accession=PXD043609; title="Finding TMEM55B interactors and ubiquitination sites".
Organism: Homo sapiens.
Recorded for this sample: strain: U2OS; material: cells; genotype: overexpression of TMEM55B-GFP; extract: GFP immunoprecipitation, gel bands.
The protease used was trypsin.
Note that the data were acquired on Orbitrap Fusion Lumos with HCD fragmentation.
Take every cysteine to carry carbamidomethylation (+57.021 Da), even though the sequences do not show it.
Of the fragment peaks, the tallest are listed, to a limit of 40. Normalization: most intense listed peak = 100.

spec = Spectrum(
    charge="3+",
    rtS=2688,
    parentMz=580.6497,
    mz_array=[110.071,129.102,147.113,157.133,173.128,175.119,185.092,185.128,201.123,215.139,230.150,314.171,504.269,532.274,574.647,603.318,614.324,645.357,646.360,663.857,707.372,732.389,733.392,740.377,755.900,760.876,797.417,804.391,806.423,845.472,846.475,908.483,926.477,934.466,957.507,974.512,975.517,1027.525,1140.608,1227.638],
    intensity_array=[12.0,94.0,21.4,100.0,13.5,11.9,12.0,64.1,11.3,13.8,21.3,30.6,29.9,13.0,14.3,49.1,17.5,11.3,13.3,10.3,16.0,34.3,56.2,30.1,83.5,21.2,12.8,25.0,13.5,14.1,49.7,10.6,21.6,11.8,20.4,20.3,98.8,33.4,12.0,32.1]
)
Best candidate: KTPSVSLTSVHPDLMK
Est. probability: 0.99
Alternatives: none found
Modified residues: none
Elemental formula: C76H130N20O24S
Share of listed intensity explained: 44%
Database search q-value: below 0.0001
Source protein: Vacuolar fusion protein CCZ1 homolog (CCZ1, P86791)
Fragment assignments:
* 129.102 = y1-H2O
* 755.900 = y14²⁺
* 603.318 = y5
* 1027.525 = y9
* 1227.638 = y11
* 740.377 = y6
* 504.269 = y14³⁺
* 926.477 = y8
* 147.113 = y1
* 230.150 = b2
* 614.324 = y11²⁺
* 707.372 = y13²⁺
* 574.647 = precursor-H2O³⁺
* 806.423 = y15²⁺
* 797.417 = b15²⁺
* 1140.608 = y10
* 110.071 = immonium H
* 663.857 = y12²⁺